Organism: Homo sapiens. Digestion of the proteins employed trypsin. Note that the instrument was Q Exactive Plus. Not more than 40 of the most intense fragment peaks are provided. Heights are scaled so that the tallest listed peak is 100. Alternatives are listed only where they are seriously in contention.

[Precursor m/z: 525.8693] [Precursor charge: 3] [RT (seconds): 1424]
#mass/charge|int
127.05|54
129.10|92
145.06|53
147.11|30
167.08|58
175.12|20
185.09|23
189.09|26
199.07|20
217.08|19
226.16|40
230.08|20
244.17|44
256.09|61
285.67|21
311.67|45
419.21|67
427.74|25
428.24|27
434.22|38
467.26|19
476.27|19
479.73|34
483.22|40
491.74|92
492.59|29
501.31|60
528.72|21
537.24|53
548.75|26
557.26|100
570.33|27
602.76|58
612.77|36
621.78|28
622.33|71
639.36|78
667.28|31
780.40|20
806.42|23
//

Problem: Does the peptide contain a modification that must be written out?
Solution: Yes (carbamidomethylation on C8 and phosphorylation on S9).

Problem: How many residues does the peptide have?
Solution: 13 residues.

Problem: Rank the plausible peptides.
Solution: GSEMDNNC(cam)S(ph)PTRK
Chance of being right: 99%

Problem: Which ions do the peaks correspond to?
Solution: {"b2-H2O": 127.05, "y1-H2O": 129.10, "b2": 145.06, "y1": 147.11, "b3-H2O": 256.09, "y5-H3PO4^2+": 285.67, "y8-H3PO4^2+": 479.73, "y4": 501.31, "y8^2+": 528.72, "y9-H3PO4^2+": 537.24, "y5-H3PO4": 570.33, "y10-H3PO4^2+": 602.76, "y11-H3PO4^2+": 667.28}

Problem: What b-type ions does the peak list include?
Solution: b2.

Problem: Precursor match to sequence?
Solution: The theoretical value, m/z 525.8691, yields a relative error of +0.4 ppm.

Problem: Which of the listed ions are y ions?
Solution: y1, y4 and y8.